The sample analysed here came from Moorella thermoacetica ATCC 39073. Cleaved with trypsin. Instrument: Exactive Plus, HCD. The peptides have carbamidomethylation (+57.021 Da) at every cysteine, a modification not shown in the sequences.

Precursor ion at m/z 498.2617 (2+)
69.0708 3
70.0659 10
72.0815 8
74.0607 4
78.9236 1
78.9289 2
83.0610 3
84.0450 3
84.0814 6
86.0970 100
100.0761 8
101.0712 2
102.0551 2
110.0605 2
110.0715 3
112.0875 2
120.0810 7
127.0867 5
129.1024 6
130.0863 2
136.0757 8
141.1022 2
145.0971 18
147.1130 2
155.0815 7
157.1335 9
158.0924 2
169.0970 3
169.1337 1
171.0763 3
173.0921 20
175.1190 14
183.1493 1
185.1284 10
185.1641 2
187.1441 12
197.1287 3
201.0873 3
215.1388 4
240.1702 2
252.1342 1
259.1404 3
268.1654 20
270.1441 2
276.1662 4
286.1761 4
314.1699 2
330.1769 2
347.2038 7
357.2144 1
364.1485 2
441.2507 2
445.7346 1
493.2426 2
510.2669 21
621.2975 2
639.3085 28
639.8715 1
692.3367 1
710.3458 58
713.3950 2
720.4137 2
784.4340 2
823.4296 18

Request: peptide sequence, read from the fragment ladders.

From precursor m/z 498.2617 and charge 2+, the neutral mass comes to 994.509 Da.

y series, C-terminal end first, starting from the mass of water plus a proton (19.018):
y1 175.1190: +156.1012 = R
y2 276.1662: +101.0472 = T
y3 347.2038: +71.0376 = A
y4 510.2669: +163.0631 = Y
y5 639.3085: +129.0416 = E
y6 710.3458: +71.0373 = A
y7 823.4296: +113.0838 = L/I
The last y ion falls 172.09 short of MH+, which corresponds to maybe A + T; order not shown

b ions, from the N-terminus, starting at a proton (1.007):
b2 173.0921: +172.0848 = maybe A + T; order not shown
b3 286.1761: +113.0840 = L/I
b4 357.2144: +71.0383 = A

That gives [172.0848]LAEYATR; these steps do not settle the rest. Leu and Ile weigh the same, so both are written L.

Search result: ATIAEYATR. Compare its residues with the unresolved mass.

The gap of 172.0848 is AT, calculated 172.085.
Whole peptide: calculated 994.508 Da, measured 994.509.

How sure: firm, 99%
Annotated peaks: immonium T = 74.0607 | immonium E-H2O = 84.0450 | immonium L/I = 86.0970 | immonium E = 102.0551 | immonium R-NH3 = 112.0875 | immonium Y = 136.0757 | a2 = 145.0971 | b2-H2O = 155.0815 | internal-IA-CO = 157.1335 | y1-NH3 = 158.0924 | b2 = 173.0921 | y1 = 175.1190 | internal-IA = 185.1284 | internal-TI-CO = 187.1441 | internal-TI-H2O = 197.1287 | internal-AE = 201.0873 | internal-TI = 215.1388 | y2-NH3 = 259.1404 | b3-H2O = 268.1654 | y2 = 276.1662 | b3 = 286.1761 | internal-IAE = 314.1699 | y3-NH3 = 330.1769 | y3 = 347.2038 | b4 = 357.2144 | internal-AEY = 364.1485 | y4-NH3 = 493.2426 | y4 = 510.2669 | y5-H2O = 621.2975 | y5 = 639.3085 | y6-H2O = 692.3367 | y6 = 710.3458 | y7 = 823.4296